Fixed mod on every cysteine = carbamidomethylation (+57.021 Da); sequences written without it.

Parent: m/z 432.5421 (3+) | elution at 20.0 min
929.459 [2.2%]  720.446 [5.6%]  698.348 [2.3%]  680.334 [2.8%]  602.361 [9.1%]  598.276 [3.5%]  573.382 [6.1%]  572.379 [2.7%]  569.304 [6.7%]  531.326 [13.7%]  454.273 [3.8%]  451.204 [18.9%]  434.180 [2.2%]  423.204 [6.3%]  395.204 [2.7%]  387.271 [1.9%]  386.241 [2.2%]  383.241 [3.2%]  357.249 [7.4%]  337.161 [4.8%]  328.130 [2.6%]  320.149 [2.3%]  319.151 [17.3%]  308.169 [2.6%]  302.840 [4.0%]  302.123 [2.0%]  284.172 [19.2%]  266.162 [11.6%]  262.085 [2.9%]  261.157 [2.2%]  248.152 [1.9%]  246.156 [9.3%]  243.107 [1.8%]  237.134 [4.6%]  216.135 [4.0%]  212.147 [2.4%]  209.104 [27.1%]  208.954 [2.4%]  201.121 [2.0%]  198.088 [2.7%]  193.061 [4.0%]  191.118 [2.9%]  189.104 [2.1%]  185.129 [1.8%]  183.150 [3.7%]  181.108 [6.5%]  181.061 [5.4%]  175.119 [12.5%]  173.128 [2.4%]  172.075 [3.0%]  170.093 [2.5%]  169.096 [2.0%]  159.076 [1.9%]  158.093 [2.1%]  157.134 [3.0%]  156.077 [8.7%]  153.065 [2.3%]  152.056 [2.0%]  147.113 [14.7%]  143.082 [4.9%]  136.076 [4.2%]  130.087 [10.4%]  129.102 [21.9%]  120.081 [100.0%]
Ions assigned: 147.113 [y1 +K], 284.172 [y2 +H], 383.241 [y3 +V], 454.273 [y4 +A], 569.304 [y5 +D], 698.348 [y6 +E], 209.104 [b2 +HA], 337.161 [b3 +Q], 451.204 [b4 +N], 598.276 [b5 +F], 129.102 [y1-H2O], 130.087 [y1-NH3], 266.162 [y2-H2O], 680.334 [y6-H2O], 319.151 [b3-H2O], 434.180 [b4-NH3], 181.108 [a2], 237.134 [internal-VH], 243.107 [internal-QN], 308.169 [internal-AVH], 120.081 [immonium F]
ID: HAQNFEDAVHK [0.99]
Mods: none
Monoisotopic mass: 1294.6054 Da
Bonds covered: 9 of 10
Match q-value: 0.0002
Residues the ladder does not order: H1-A2

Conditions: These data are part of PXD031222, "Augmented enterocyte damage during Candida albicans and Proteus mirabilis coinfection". Organisms in this study: Candida albicans and Proteus mirabilis HI4320. Recorded for this sample: strain: HI4320; medium: KBM cell culture medium; treatment: none (unconditioned medium); time: 5 h. Enzyme: trypsin. Instrument used: Q Exactive HF.